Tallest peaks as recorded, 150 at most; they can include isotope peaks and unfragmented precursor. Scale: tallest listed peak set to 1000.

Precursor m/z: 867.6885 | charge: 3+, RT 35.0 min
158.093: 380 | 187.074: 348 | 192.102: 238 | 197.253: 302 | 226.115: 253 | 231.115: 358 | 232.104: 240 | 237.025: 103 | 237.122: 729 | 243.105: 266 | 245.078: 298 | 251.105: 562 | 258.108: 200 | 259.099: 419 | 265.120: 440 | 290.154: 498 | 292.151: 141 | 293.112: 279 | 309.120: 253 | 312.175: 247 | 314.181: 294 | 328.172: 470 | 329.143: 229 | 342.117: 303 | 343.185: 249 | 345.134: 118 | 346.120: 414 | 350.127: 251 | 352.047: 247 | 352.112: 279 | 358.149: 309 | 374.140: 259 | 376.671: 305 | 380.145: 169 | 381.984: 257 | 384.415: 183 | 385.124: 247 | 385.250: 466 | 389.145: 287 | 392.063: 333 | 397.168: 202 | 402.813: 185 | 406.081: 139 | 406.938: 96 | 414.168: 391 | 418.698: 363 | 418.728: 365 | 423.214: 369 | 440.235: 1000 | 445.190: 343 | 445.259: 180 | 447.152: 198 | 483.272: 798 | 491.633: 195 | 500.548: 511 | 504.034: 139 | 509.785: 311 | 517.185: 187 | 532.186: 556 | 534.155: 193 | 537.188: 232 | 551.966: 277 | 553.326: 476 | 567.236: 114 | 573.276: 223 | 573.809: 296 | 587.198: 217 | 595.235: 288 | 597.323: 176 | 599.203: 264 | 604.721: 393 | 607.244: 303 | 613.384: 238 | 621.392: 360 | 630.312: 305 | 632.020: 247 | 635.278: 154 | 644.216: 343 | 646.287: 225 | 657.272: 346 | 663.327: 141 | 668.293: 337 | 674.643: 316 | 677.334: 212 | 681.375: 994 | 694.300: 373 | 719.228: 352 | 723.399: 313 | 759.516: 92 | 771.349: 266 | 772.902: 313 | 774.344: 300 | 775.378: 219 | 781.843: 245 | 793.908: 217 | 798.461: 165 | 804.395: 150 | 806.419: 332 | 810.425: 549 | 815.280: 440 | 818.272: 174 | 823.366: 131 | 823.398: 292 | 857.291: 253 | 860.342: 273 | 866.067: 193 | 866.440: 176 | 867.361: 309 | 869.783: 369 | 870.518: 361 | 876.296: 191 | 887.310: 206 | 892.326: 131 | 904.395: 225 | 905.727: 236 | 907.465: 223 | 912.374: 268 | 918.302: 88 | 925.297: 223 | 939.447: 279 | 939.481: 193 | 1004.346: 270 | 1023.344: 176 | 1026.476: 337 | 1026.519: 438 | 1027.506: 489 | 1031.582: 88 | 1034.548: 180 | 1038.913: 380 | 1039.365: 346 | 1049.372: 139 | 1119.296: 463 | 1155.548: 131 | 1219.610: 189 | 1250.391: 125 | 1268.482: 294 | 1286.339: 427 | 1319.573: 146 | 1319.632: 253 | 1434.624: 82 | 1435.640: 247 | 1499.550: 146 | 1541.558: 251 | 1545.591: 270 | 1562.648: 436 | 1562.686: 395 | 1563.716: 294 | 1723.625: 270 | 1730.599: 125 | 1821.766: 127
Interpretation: YTDQSGEEEEDYESEEQIQHR
Match probability: 0.99
Modifications: none
Chemical formula: C106H153N29O48
Monoisotopic mass: 2600.0423 Da
Precursor error: +0.5 ppm
Explained intensity: 19%
Bonds covered: 12 of 20
Neutral mass: 2600.044 Da
Order not fixed by the main ion series: Y1-T2, Q4-S5, G6-E9, E10-Y12, H20-R21
Annotation:
mz,ion
312.175,y2
440.235,y3
553.326,y4
681.375,y5
810.425,y6
939.447,y7
1026.476,y8
1155.548,y9
1562.686,y12
781.843,y12 2+
265.120,b2
380.145,b3
595.235,b5
1039.365,b9
158.093,y1-NH3
423.214,y3-NH3
1038.913,y17-NH3 2+
892.326,b8-H2O
237.122,a2
567.236,a5

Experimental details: The sample was prepared from Rattus norvegicus. The sample: strain: Sprague-Dawley; material: liver tissue. Digest: trypsin. The instrument in this experiment was impact II.